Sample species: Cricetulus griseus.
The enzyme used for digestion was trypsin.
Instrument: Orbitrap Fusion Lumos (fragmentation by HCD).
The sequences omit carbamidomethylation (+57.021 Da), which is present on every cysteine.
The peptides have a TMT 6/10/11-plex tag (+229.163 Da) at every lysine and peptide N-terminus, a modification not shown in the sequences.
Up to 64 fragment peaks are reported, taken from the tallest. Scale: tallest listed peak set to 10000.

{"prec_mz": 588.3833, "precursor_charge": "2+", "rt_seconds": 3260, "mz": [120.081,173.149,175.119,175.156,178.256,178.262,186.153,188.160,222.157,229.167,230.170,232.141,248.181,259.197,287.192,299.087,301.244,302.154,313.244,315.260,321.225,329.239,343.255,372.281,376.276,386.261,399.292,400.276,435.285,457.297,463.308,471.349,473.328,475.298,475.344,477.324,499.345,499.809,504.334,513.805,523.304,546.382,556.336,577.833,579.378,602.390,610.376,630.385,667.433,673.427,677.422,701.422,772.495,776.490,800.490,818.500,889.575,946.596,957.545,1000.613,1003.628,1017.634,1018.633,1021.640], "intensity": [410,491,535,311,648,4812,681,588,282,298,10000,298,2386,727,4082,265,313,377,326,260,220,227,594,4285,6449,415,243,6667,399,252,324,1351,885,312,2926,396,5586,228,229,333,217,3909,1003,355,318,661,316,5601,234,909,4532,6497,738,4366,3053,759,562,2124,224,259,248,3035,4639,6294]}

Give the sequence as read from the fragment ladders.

The precursor at m/z 588.3833 with charge 2+ has a neutral mass of 1174.752 Da.

y ions: C-terminus first, starting mass water plus a proton (19.018):
y1 376.276: +357.258 = K(+229.16)
y2 475.344: +99.068 = V
y3 546.382: +71.038 = A
y4 677.422: +131.040 = M
y5 776.490: +99.068 = V
y6 889.575: +113.085 = L/I
From the last y ion to the intact peptide (MH+): 286.18 = G with the terminal +229.16

b series, read from the N-terminus, starting from a proton (1.007):
b1 287.192: +286.185 = G with the terminal +229.16
b2 400.276: +113.084 = L/I
b3 499.345: +99.069 = V
b4 630.385: +131.040 = M
b5 701.422: +71.037 = A
b6 800.490: +99.068 = V
Remainder from the last b ion to MH+ minus water: 357.26 = K(+229.16)

The match is the peptide GIVMAVK. Its calculated mass is 1174.751 Da. The masses do not tell L from I, so that choice is not read from the ladders.

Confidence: 99%
Peak identities: intact tag at 230.170, a1 at 259.197, b1 at 287.192, int. VMA at 302.154, a2 at 372.281, y1 at 376.276, b2 at 400.276, a3 at 471.349, y2 at 475.344, b3 at 499.345, y3 at 546.382, precursor-H2O^2 at 579.378, a4 at 602.390, b4 at 630.385, a5 at 673.427, y4 at 677.422, b5 at 701.422, a6 at 772.495, y5 at 776.490, b6 at 800.490, y6 at 889.575